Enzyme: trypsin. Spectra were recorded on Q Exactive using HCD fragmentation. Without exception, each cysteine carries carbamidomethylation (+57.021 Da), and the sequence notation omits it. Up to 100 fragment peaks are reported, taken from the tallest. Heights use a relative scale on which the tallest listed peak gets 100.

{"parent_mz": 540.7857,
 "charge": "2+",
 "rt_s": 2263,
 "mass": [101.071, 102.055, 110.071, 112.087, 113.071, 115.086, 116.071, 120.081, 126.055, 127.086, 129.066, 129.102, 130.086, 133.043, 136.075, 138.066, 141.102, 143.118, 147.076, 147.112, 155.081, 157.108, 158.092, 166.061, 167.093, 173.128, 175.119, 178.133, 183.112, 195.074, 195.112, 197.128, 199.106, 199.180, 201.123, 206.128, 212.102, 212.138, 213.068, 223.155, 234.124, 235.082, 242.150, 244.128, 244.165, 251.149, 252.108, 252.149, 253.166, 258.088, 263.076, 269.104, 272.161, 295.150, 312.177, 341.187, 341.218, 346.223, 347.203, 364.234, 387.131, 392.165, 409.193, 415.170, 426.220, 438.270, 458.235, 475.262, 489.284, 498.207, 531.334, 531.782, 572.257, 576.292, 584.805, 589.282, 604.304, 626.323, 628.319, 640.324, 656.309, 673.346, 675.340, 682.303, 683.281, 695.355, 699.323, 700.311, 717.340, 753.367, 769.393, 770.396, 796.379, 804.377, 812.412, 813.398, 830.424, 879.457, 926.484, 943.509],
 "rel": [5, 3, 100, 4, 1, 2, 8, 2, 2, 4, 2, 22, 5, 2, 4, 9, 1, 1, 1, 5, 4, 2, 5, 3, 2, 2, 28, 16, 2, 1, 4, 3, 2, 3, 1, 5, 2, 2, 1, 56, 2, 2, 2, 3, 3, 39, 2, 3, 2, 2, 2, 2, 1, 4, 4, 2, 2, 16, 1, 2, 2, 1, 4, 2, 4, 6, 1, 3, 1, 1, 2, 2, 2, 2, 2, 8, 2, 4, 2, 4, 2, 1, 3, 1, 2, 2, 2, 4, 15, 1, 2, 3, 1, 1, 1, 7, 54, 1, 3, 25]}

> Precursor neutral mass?
Take the m/z, subtract 1.00728, multiply what remains by 2, and you get 1079.557 Da.

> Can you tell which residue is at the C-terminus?
Arginine [R].

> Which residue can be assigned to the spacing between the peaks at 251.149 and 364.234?
Observed 113.085, residue mass 113.084, matched to leucine or isoleucine (L/I).

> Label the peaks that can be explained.
101.071 [immonium Q], 110.071 [immonium H], 112.087 [immonium R-NH3], 136.075 [immonium Y], 157.108 [y1-H2O+], 158.092 [y1-NH3+], 175.119 [y1+], 223.155 [a2+], 242.150 [internal-LQ], 251.149 [b2+], 252.108 [internal-NH], 312.177 [y2+], 346.223 [b3-H2O+], 364.234 [b3+], 409.193 [y3-NH3+], 415.170 [internal-YNH], 426.220 [y3+], 475.262 [b4-NH3+], 531.782 [prec-H2O++], 572.257 [y4-NH3+], 589.282 [y4+], 700.311 [y5-NH3+], 717.340 [y5+], 769.393 [b6+], 813.398 [y6-NH3+], 830.424 [y6+], 926.484 [y7-NH3+], 943.509 [y7+]

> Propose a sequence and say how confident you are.
HLLQYNHR
Probability correct: 99%

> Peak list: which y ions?
y1, y2, y3, y4, y5, y6 and y7.

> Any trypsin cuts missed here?
None.

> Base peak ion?
Peak at m/z 110.071, assigned immonium H: the immonium ion of histidine.